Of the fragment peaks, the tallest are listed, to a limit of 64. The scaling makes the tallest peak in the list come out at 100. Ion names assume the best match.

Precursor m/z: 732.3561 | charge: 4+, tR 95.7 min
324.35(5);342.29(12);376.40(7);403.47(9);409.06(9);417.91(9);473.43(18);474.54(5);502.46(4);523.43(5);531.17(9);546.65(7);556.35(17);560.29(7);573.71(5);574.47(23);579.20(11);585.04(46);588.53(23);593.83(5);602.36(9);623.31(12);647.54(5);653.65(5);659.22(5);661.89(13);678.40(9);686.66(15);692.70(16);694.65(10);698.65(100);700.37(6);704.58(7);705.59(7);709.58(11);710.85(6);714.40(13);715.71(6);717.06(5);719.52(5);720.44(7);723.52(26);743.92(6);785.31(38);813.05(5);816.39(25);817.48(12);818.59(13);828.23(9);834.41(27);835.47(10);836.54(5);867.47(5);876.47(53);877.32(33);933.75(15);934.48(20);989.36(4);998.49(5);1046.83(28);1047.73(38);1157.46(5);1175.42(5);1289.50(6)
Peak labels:
376.40  y1 +K(+229.16)
473.43  y2 +P
704.58  y10^2
828.23  y12^2 +SC(+57.02)
585.04  y13^3 +P
623.31  y14^3 +D
998.49  y15^2 +E
698.65  y16^3 +P
834.41  b5
417.91  b5^2
531.17  b7^2 +PE
574.47  y3 or b3
588.53  b8^2 or y8^2
785.31  y18^3 or b18^3
876.47  y13^2 or b13^2
474.54  y2 M+1
835.47  b5 M+1
Call: ESK(+229.16)PYPEDPSC(+57.02)TMTEFHSTPK(+229.16)
ID confidence: very high, 99%
Close rivals: none
Elemental formula: C122[13C]8H198N28[15N]2O42S2
Protein match: Aminopeptidase N (Anpep, P97449)
Observed mass: 2925.395 Da
Order taken from the database: E1-Y5, S10-C11, T12-T19

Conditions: Biological source: Mus musculus. The digest was prepared with trypsin. For these measurements the instrument was Orbitrap Fusion and fragmentation was done by CID. Fragment m/z values are accurate only to about 0.5.